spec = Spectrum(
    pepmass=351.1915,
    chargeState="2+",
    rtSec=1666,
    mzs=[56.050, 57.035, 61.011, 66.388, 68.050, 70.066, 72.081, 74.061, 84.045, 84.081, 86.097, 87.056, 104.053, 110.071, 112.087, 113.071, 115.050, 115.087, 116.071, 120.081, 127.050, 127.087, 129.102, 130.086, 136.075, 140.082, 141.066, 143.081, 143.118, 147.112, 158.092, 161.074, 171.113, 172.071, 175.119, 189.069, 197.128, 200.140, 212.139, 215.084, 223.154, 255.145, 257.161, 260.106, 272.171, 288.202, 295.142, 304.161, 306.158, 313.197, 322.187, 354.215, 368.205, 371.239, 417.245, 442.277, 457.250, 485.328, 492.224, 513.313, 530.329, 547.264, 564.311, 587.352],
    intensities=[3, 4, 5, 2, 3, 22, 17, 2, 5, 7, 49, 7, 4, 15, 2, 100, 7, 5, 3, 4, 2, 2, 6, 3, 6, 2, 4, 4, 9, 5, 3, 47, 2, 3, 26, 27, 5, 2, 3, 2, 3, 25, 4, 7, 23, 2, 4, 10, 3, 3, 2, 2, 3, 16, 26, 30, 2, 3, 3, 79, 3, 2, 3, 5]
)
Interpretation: GMAAVPR (98%)
PTMs: none | Precursor mass error: -0.8 ppm | Matched intensity: 52% | Bond coverage: 5 of 6 | Neutral mass: 700.368 Da
Ion assignments:
| m/z | ion |
|---|---|
| 175.12 | y(1) |
| 272.17 | y(2) |
| 371.24 | y(3) |
| 442.28 | y(4) |
| 513.31 | y(5) |
| 257.16 | y(5)²⁺ |
| 189.07 | b(2) |
| 260.11 | b(3) |
| 158.09 | y(1)-NH3 |
| 255.15 | y(2)-NH3 |
| 354.22 | y(3)-NH3 |
| 161.07 | a(2) |
| 115.09 | int. AA-CO |
| 143.08 | int. AA |
| 143.12 | int. AV-CO |
| 171.11 | int. AV |
| 197.13 | int. VP |
| 70.07 | P immonium |
| 72.08 | V immonium |
| 104.05 | M immonium |
| 112.09 | R-NH3 immonium |

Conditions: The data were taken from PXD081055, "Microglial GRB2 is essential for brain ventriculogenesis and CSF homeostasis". Sample organism: Mus musculus. Recorded for this sample: material: whole brain; genotype: microglia-specific Grb2 knockout (Cx3cr1-Cre Grb2 fl/fl); health: hydrocephalus. Cleavage enzyme: trypsin. Note that the data were acquired on Q Exactive Plus with HCD fragmentation.